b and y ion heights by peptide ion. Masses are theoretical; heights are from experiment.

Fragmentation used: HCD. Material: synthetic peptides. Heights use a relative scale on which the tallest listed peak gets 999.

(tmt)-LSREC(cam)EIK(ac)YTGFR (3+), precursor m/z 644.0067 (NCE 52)
175.119 999 y(1)
293.697 90 b(3)(2+)
322.187 80 y(2)
343.254 559 b(1)
358.219 80 b(4)(2+)
379.209 210 y(3)
430.286 310 b(2)
438.234 120 b(5)(2+)
480.257 280 y(4)
502.755 400 b(6)(2+)
559.297 120 b(7)(2+)
586.387 30 b(3)
608.295 20 y(9)(2+)
643.320 240 y(5)
644.350 150 b(8)(2+)
715.430 60 b(4)
813.425 190 y(6)
926.509 60 y(7)
1004.503 110 b(6)
1117.587 60 b(7)
1344.625 20 y(10)

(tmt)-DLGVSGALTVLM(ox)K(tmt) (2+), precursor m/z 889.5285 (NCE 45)
345.197 999 b(1)
376.276 290 y(1)
458.281 250 b(2)
515.303 599 b(3)
523.311 10 y(2)
614.371 240 b(4)
701.403 120 b(5)
758.425 210 b(6)
829.462 270 b(7)
942.546 110 b(8)
1043.593 80 b(9)
1142.662 20 b(10)
1255.746 10 b(11)

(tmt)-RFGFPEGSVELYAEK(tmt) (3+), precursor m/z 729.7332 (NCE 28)
369.218 40 b(4)(2+)
370.213 50 y(4)(2+)
376.276 230 y(1)
386.271 10 b(1)
417.745 20 b(5)(2+)
426.755 20 y(5)(2+)
482.266 150 b(6)(2+)
505.318 330 y(2)
510.777 30 b(7)(2+)
540.811 10 y(7)(2+)
554.293 150 b(8)(2+)
576.355 599 y(3)
603.827 250 b(9)(2+)
668.348 999 b(10)(2+)
724.890 799 b(11)(2+)
725.885 160 y(11)(2+)
737.430 40 b(4)
739.419 559 y(4)
806.422 330 b(12)(2+)
841.941 140 b(13)(2+)
852.503 140 y(5)
906.462 70 b(14)(2+)
963.525 20 b(6)
981.545 100 y(6)
1080.614 20 y(7)
1206.647 20 b(9)
1224.667 20 y(9)
1335.689 30 b(10)
1448.774 20 b(11)

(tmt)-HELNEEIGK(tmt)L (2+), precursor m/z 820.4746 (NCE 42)
367.229 799 b(1)
489.360 170 y(2)
496.272 999 b(2)
546.381 559 y(3)
609.356 290 b(3)
659.465 260 y(4)
723.399 320 b(4)
788.508 180 y(5)
852.441 290 b(5)
917.551 70 y(6)
981.484 430 b(6)
1031.593 160 y(7)
1094.568 110 b(7)
1273.720 120 y(9)

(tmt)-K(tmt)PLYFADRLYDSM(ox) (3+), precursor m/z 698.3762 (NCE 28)
166.053 225 y(1)
253.085 175 y(2)
294.218 999 b(1)(2+)
368.112 50 y(3)
399.286 449 b(3)(2+)
480.818 574 b(4)(2+)
554.352 250 b(5)(2+)
587.428 325 b(1)
589.871 125 b(6)(2+)
647.384 549 b(7)(2+)
753.850 125 y(12)(2+)
781.977 75 b(9)(2+)
800.361 200 y(6)
863.508 125 b(10)(2+)
921.022 200 b(11)(2+)
964.538 100 b(12)(2+)
986.425 75 y(8)
1133.493 175 y(9)
1296.557 100 y(10)

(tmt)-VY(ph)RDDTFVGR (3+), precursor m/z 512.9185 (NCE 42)
175.119 869 y(1)
232.140 549 y(2)
239.642 20 y(4)(2+)
329.239 370 b(1)
331.209 619 y(3)
364.688 170 b(3)(2+)
422.202 509 b(4)(2+)
478.277 569 y(4)
479.715 999 b(5)(2+)
483.244 20 y(8)(2+)
530.239 180 b(6)(2+)
572.268 280 b(2)
579.325 809 y(5)
603.773 100 b(7)(2+)
604.758 100 y(9)(2+)
653.308 30 b(8)(2+)
681.818 130 b(9)(2+)
694.352 210 y(6)
728.369 20 b(3)
809.379 120 y(7)
958.423 20 b(5)
1208.510 20 y(9)

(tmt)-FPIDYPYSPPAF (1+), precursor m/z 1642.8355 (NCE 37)
166.086 10 y(1)
237.123 20 y(2)
334.176 150 y(3)
377.239 569 b(1)
431.229 310 y(4)
474.291 110 b(2)
587.375 100 b(3)
702.402 999 b(4)
865.466 160 b(5)
962.518 50 b(6)
1125.582 40 b(7)
1212.614 10 b(8)

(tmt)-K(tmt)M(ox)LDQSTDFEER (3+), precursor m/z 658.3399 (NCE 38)
175.119 843 y(1)
294.218 200 b(1)(2+)
304.162 999 y(2)
367.735 67 b(2)(2+)
424.277 22 b(3)(2+)
433.204 44 y(3)
481.791 244 b(4)(2+)
545.820 67 b(5)(2+)
580.273 843 y(4)
587.428 67 b(1)
589.336 44 b(6)(2+)
639.860 22 b(7)(2+)
695.299 111 y(5)
697.374 244 b(8)(2+)
770.908 44 b(9)(2+)
796.347 111 y(6)
835.429 22 b(10)(2+)
883.379 133 y(7)
1011.438 266 y(8)
1126.465 89 y(9)
1239.549 44 y(10)

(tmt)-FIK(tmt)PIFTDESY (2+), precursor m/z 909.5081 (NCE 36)
182.081 90 y(1)
269.113 90 y(2)
377.239 320 b(1)
490.323 260 b(2)
529.362 410 b(5)(2+)
602.897 270 b(6)(2+)
653.420 120 b(7)(2+)
710.934 999 b(8)(2+)
761.299 10 y(6)
775.455 340 b(9)(2+)
818.971 110 b(10)(2+)
847.581 270 b(3)
944.633 20 b(4)
971.436 50 y(8)
1057.717 70 b(5)
1204.786 30 b(6)
1328.694 50 y(9)
1420.860 40 b(8)
1441.778 30 y(10)

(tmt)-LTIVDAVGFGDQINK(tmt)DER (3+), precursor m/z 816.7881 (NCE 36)
175.119 250 y(1)
304.162 999 y(2)
343.254 285 b(1)
444.302 285 b(2)
557.386 285 b(3)
566.320 500 y(7)(2+)
652.344 71 y(9)(2+)
656.454 178 b(4)
725.878 36 y(10)(2+)
754.389 107 y(11)(2+)
771.481 606 b(5)
803.923 36 y(12)(2+)
839.442 357 y(13)(2+)
842.518 357 b(6)
890.489 71 y(5)
896.955 71 y(14)(2+)
941.587 214 b(7)
946.489 107 y(15)(2+)
998.608 178 b(8)
1003.031 71 y(16)(2+)
1053.555 143 y(17)(2+)
1073.101 321 b(16)(2+)
1131.632 71 y(7)
1137.623 107 b(17)(2+)
1303.680 107 y(9)
1317.725 143 b(11)
1450.749 36 y(10)
1507.770 178 y(11)
1606.839 36 y(12)

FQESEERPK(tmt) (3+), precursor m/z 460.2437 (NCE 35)
237.168 10 y(2)(2+)
276.134 110 b(2)
315.218 70 y(3)(2+)
376.276 30 y(1)
379.740 170 y(4)(2+)
444.261 50 y(5)(2+)
473.328 130 y(2)
487.777 330 y(6)(2+)
552.298 999 y(7)(2+)
616.328 280 y(8)(2+)

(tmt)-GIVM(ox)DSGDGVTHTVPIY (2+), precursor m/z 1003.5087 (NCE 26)
392.218 348 y(3)
400.276 22 b(2)
491.286 76 y(4)
499.344 33 b(3)
707.845 217 b(12)(2+)
729.393 33 y(6)
758.369 597 b(13)(2+)
761.406 87 b(5)
807.903 999 b(14)(2+)
830.441 22 y(7)
856.430 98 b(15)(2+)
912.972 228 b(16)(2+)
986.531 43 y(9)
1020.487 119 b(8)
1077.508 22 b(9)
1176.577 54 b(10)
1277.625 43 b(11)
1414.683 22 b(12)

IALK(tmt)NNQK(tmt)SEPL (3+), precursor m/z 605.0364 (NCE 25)
132.102 20 y(1)
185.128 60 b(2)
229.155 779 y(2)
442.282 50 b(6)(2+)
506.311 40 b(7)(2+)
655.470 40 b(4)
684.940 170 b(8)(2+)
728.456 120 b(9)(2+)
758.448 70 y(9)(2+)
792.977 999 b(10)(2+)
802.487 70 y(5)
814.990 60 y(10)(2+)
930.546 30 y(6)